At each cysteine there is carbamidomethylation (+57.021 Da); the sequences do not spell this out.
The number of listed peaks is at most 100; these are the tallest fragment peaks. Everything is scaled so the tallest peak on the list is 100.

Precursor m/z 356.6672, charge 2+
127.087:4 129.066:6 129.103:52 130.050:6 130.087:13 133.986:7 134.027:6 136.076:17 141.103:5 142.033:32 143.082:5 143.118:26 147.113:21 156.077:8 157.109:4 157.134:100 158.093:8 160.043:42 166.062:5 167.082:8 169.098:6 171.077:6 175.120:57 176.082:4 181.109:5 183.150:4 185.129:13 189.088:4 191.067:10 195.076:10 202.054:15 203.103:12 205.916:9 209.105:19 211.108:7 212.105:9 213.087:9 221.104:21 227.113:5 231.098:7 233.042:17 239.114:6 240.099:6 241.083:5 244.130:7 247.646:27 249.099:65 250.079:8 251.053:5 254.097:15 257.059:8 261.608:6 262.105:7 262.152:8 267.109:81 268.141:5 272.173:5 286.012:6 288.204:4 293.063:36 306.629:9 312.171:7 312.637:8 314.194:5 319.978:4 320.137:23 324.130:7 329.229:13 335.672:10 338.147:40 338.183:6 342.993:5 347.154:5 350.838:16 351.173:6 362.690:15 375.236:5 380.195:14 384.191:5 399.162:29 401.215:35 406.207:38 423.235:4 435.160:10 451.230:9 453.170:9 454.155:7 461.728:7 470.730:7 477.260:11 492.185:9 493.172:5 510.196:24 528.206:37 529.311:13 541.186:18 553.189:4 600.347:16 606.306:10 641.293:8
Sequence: AIEHADG (70%)
Neutral mass: 711.320 Da
Assignments:
ion	m/z
y2 +DG	191.067
y3 +A	262.105
y4 +H	399.162
y5 +E	528.206
y6 +I	641.293
b2 +AI	185.129
b4 +EH	451.230
y5-H2O	510.196
a2	157.134
a4	423.235

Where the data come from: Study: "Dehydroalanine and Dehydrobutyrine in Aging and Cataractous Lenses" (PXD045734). Source species: Homo sapiens. The study quantifies dehydroalanine and dehydrobutyrine modifications on human lens proteins as a function of donor age and age-related nuclear cataract. Lenses from donors of different age groups, with or without cataract, were dissected into regions and fractionated by solubility before label-free proteomics. The sample: material: lens fiber cells; extract: urea-insoluble fraction. Cleaved with trypsin. Instrument and fragmentation method: Q Exactive, HCD.